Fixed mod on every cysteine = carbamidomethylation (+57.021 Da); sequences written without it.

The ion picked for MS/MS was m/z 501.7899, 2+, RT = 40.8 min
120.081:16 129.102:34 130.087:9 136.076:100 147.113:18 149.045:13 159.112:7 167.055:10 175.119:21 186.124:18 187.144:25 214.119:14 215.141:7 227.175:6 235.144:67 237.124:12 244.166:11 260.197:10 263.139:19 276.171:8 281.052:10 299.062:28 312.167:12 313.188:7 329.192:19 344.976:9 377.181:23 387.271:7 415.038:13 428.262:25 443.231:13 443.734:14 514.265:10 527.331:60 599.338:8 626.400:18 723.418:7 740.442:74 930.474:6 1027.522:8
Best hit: YVNVVVPGR
Est. probability: 99%
Elemental formula: C46H75N13O12
Calculated mass: 1001.5658 Da
Backbone bonds with an ion: 6 of 8
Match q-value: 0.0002
Protein match: F5/8 type C domain-containing protein (LOC127367577, A0A8C4DJV4)
Residues: 284-292
Assignments: 175.119 [y1+], 329.192 [y3+], 428.262 [y4+], 527.331 [y5+], 626.400 [y6+], 740.442 [y7+], 263.139 [b2+], 377.181 [b3+], 312.167 [y3-NH3+], 723.418 [y7-NH3+], 235.144 [a2+], 186.124 [internal VN-CO], 214.119 [internal VN], 313.188 [internal VNV], 136.076 [Y immonium]

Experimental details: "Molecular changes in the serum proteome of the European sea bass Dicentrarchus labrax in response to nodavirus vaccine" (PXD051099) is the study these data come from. Sample species: Dicentrarchus labrax. Recorded for this sample: material: blood serum. The enzyme used for digestion was trypsin. Instrument | Orbitrap Exploris 480.